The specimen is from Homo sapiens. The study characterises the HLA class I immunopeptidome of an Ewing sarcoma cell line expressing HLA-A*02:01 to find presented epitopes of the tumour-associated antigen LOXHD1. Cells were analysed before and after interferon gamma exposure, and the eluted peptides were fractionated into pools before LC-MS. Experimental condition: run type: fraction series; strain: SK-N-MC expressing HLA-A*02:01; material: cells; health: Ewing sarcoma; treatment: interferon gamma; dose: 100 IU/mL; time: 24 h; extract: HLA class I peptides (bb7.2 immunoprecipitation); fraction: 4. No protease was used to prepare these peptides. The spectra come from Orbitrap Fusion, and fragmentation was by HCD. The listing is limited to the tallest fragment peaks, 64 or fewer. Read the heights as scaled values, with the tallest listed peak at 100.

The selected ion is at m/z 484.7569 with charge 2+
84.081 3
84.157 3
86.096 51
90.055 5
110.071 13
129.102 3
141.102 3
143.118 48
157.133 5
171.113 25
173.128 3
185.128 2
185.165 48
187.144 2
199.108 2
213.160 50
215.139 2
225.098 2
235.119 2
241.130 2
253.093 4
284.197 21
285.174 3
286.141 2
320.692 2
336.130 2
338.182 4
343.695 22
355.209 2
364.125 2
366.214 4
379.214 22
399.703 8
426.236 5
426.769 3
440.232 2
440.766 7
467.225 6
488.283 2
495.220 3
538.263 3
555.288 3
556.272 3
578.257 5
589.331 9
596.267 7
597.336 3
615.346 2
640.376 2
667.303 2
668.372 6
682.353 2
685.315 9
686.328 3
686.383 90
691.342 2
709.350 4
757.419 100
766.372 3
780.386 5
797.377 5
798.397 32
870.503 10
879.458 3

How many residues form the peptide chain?
Its length is 9 residues.

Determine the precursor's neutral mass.
967.499 Da = 2 × (m/z − 1.00728).

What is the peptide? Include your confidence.
* AVLEDHTLA, 98%

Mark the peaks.
Imm-L/I = 86.096; a2 = 143.118; y7 = 798.397; b2 = 171.113; b3 = 284.197; Imm-H = 110.071; y6 = 685.315; y7^2 = 399.703; DHTL internal = 467.225; y7-18 = 780.386; y1 = 90.055; y5 = 556.272; b8 = 879.458; LEDH internal = 495.220; b7 = 766.372; y5-18 = 538.263; b8^2 = 440.232; y6-18 = 667.303; y2-18 = 185.128
Likely co-fragmented peptide: VLAPTRELA, 2+, precursor 485.29. Ions: b2 = 213.160; y4 = 488.283; y5 = 589.331; y6 = 686.383; y7 = 757.419; y8 = 870.503